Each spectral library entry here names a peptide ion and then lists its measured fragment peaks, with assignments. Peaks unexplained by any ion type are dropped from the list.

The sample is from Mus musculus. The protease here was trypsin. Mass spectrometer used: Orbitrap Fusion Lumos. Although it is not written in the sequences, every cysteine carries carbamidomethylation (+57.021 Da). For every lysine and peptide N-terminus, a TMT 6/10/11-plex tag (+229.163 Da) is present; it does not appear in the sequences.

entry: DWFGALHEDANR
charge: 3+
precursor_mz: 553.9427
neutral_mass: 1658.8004
mz: [120.08, 158.09, 159.08, 159.09, 175.12, 186.09, 187.07, 217.08, 223.16, 230.17, 239.11, 245.08, 249.10, 251.15, 267.11, 272.14, 289.16, 343.17, 345.20, 360.20, 364.13, 371.17, 382.14, 453.17, 458.20, 475.23, 503.28, 531.28, 586.26, 587.24, 604.27, 650.35, 650.81, 678.35, 707.37, 724.30, 735.37, 741.33, 778.41, 806.40, 854.41, 891.49, 919.49, 925.45, 982.47, 1129.54]
intensity: [27, 9, 2, 14, 33, 3, 2, 2, 3, 35, 10, 3, 6, 8, 13, 9, 5, 7, 41, 57, 5, 36, 7, 5, 8, 40, 19, 35, 9, 3, 69, 10, 4, 23, 2, 4, 100, 43, 44, 75, 8, 10, 23, 3, 8, 3]
label: ["Imm-F", "y(1)-NH3", "internal DA-CO", "Imm-W", "y(1)", "internal AN", "internal DA", "internal ED-CO", "internal LH-CO", "cleaved tag", "internal HE-CO", "internal ED", "internal HE-H2O", "internal LH", "internal HE", "y(2)-NH3", "y(2)", "y(3)-NH3", "b(1)", "y(3)", "internal HED-H2O", "y(6) 2+", "internal HED", "internal HEDA", "y(4)-NH3", "y(4)", "a(2)", "b(2)", "y(5)-H2O", "y(5)-NH3", "y(5)", "a(3)", "b(9) 2+", "b(3)", "a(4)", "y(6)-NH3", "b(4)", "y(6)", "a(5)", "b(5)", "y(7)", "a(6)", "b(6)", "y(8)", "y(9)", "y(10)"]
Reliability: 0.99

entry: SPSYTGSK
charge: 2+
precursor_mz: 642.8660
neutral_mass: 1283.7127
mz: [230.17, 289.21, 317.20, 376.28, 463.31, 520.33, 621.38, 636.36, 664.35, 765.40, 822.42, 871.47, 968.53]
intensity: [100, 12, 18, 7, 3, 5, 7, 3, 4, 3, 3, 4, 12]
label: ["cleaved tag", "a(1)", "b(1)", "y(1)", "y(2)", "y(3)", "y(4)", "a(4)", "b(4)", "b(5)", "b(6)", "y(6)", "y(7)"]
Reliability: 0.99

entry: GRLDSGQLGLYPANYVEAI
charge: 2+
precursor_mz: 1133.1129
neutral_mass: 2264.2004
mz: [132.10, 136.08, 203.14, 230.17, 283.14, 332.16, 349.15, 377.18, 426.27, 443.29, 446.20, 545.27, 548.81, 556.38, 557.32, 613.86, 654.38, 671.41, 695.39, 741.41, 743.92, 744.42, 779.43, 798.43, 815.46, 836.46, 836.96, 915.52, 926.49, 943.52, 1028.61, 1039.58, 1056.60, 1085.63, 1096.60, 1113.62, 1198.71, 1209.68, 1226.71, 1361.78, 1362.78, 1372.74, 1389.77, 1390.77, 1671.90, 1672.91]
intensity: [16, 73, 5, 15, 94, 6, 5, 10, 7, 11, 42, 5, 4, 5, 100, 68, 26, 54, 47, 6, 5, 7, 9, 8, 10, 13, 23, 13, 25, 16, 22, 8, 8, 8, 24, 40, 59, 13, 31, 71, 78, 6, 25, 28, 4, 6]
label: ["y(1)", "Imm-Y", "y(2)", "cleaved tag", "internal PAN", "internal YPA", "internal ANY", "internal NYV", "b(2)-NH3", "b(2)", "internal YPAN", "internal PANYV", "b(9)-NH3 2+", "b(3)", "b(9) 2+", "b(10) 2+", "b(4)-NH3", "b(4)", "b(11) 2+", "b(5)-NH3", "b(12) 2+", "b(12) 2+ 13C", "b(13) 2+", "b(6)-NH3", "b(6)", "b(14) 2+", "b(14) 2+ 13C", "a(7)", "b(7)-NH3", "b(7)", "a(8)", "b(8)-NH3", "b(8)", "a(9)", "b(9)-NH3", "b(9)", "a(10)", "b(10)-NH3", "b(10)", "a(11)", "a(11) 13C", "b(11)-NH3", "b(11)", "b(11) 13C", "b(14)", "b(14) 13C"]
Reliability: 0.99

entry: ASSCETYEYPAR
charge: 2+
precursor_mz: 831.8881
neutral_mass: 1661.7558
mz: [136.08, 141.10, 158.09, 169.10, 175.12, 229.13, 230.17, 273.21, 301.21, 326.18, 343.21, 388.24, 391.13, 447.28, 475.27, 489.25, 506.27, 607.31, 635.30, 736.35, 764.34, 822.88, 847.38, 865.39, 899.43, 1010.45, 1028.46, 1157.50, 1188.51, 1362.56]
intensity: [49, 11, 16, 19, 59, 9, 100, 20, 18, 29, 30, 13, 9, 9, 6, 8, 36, 12, 17, 14, 30, 9, 12, 33, 16, 6, 25, 15, 7, 10]
label: ["Imm-Y", "internal PA-CO", "y(1)-NH3", "internal PA", "y(1)", "y(2)-NH3", "cleaved tag", "a(1)", "b(1)", "y(3)-NH3", "y(3)", "b(2)", "internal CET", "a(3)", "b(3)", "y(4)-NH3", "y(4)", "a(4)", "b(4)", "a(5)", "b(5)", "precursor-H2O 2+", "b(6)-H2O", "b(6)", "y(7)", "b(7)-H2O", "b(7)", "b(8)", "y(9)", "y(11)"]
Reliability: 0.99

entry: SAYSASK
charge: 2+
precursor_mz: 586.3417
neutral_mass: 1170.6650
mz: [136.08, 230.17, 289.21, 317.20, 360.24, 370.23, 376.28, 388.24, 463.31, 516.33, 523.31, 533.30, 534.35, 551.30, 577.33, 621.38, 638.34, 681.38, 691.36, 709.37, 784.44, 796.40, 855.48]
intensity: [3, 100, 12, 33, 18, 3, 25, 31, 22, 2, 9, 2, 17, 22, 4, 24, 21, 6, 3, 14, 17, 8, 15]
label: ["Imm-Y", "cleaved tag", "a(1)", "b(1)", "a(2)", "b(2)-H2O", "y(1)", "b(2)", "y(2)", "y(3)-H2O", "a(3)", "b(3)-H2O", "y(3)", "b(3)", "precursor-H2O 2+", "y(4)", "b(4)", "a(5)", "b(5)-H2O", "b(5)", "y(5)", "b(6)", "y(6)"]
Reliability: 0.99